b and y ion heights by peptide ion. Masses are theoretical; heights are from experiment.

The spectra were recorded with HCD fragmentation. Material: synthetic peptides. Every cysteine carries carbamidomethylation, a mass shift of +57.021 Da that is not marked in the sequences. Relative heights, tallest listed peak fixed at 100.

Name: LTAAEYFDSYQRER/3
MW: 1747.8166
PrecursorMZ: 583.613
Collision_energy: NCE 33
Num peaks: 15
175.119 14 y1
215.139 15 b2
286.176 2 b3
304.162 2 y2
419.712 36 y6 2+
477.225 4 y7 2+
550.760 8 y8 2+
632.291 26 y9 2+
696.813 24 y10 2+
723.338 1 b12 2+
732.331 39 y11 2+
767.850 100 y12 2+
818.374 47 y13 2+
838.417 6 y6
953.444 2 y7

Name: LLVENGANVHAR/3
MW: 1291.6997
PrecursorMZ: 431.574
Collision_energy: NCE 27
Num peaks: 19
175.119 22 y1
227.175 87 b2
246.156 26 y2
298.667 3 y5 2+
326.244 5 b3
334.185 6 y6 2+
362.696 16 y7 2+
383.215 47 y3
419.718 76 y8 2+
482.283 22 y4
484.239 61 y9 2+
524.283 3 b10 2+
533.773 100 y10 2+
590.315 27 y11 2+
596.326 51 y5
667.363 16 y6
724.385 50 y7
838.428 86 y8
967.470 27 y9

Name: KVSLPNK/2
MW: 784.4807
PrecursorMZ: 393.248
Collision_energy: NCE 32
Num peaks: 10
147.113 13 y1
228.171 4 b2
261.156 11 y2
315.203 1 b3
358.208 100 y3
428.287 8 b4
471.293 6 y4
558.325 25 y5
639.382 2 b6
657.393 20 y6

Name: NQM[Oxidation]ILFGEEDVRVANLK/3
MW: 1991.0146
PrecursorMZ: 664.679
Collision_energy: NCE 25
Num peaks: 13
147.113 9 y1
243.109 41 b2
390.144 28 b3
400.261 18 y7 2+
503.228 19 b4
586.817 4 y10 2+
615.328 50 y11 2+
616.312 17 b5
688.862 72 y12 2+
745.404 100 y13 2+
763.381 6 b6
801.946 70 y14 2+
875.464 97 y15 2+

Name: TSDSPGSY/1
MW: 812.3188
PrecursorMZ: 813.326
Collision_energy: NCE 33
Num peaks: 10
182.081 4 y1
189.087 5 b2
269.113 15 y2
304.114 8 b3
326.135 5 y3
391.146 7 b4
423.187 100 y4
510.219 9 y5
545.220 3 b6
632.252 3 b7

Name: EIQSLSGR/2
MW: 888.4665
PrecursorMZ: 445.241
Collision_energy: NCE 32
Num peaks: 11
175.119 11 y1
216.632 2 y4 2+
232.140 16 y2
243.134 9 b2
319.172 56 y3
324.177 1 y6 2+
371.193 3 b3
432.257 27 y4
519.289 100 y5
647.347 67 y6
760.431 1 y7

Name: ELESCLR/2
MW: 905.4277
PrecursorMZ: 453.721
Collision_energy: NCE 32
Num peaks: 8
175.119 30 y1
243.134 8 b2
268.136 3 y4 2+
288.203 24 y2
448.234 28 y3
535.266 100 y4
664.308 96 y5
777.392 5 y6